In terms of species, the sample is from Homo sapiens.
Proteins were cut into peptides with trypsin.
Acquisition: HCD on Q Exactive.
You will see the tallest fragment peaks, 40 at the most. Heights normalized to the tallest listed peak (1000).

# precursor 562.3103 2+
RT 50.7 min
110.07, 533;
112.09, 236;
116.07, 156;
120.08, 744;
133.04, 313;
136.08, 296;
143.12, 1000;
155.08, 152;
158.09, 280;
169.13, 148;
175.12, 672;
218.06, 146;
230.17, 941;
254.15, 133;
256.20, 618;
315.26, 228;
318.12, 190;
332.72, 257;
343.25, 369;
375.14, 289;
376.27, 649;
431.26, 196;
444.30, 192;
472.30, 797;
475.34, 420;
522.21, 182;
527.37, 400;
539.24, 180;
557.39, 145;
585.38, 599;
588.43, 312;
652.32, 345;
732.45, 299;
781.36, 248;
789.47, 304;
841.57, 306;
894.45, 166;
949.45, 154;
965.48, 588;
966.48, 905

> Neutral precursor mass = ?
The calculation (m/z − 1.00728) × 2 returns 1122.606 Da.

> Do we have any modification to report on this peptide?
Yes. To report: a TMT 6/10/11-plex tag on the N-terminus and carbamidomethylation on C6.

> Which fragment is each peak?
- imm R-NH3, 112.09
- imm F, 120.08
- imm C(cam), 133.04
- y1-NH3, 158.09
- y1, 175.12
- GC(+57.02) internal, 218.06
- whole tag, 230.17
- a1, 315.26
- y2-NH3, 318.12
- b1, 343.25
- y3-NH3, 375.14
- a2, 444.30
- b2, 472.30
- y4-NH3, 522.21
- y4, 539.24
- a3, 557.39
- b3, 585.38
- y5, 652.32
- b4, 732.45
- y6, 781.36
- b5, 789.47

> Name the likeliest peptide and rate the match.
(+229.16)-LELFGC(+57.02)R
Probability: 99%
Could also be: -

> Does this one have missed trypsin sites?
The peptide contains none.

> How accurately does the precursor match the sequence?
The calculated value is m/z 562.3102, and the resulting error is +0.2 ppm.

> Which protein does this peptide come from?
Neuropilin-2 (NRP2, O60462), residues 422 to 428.

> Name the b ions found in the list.
b1, b2, b3, b4 and b5.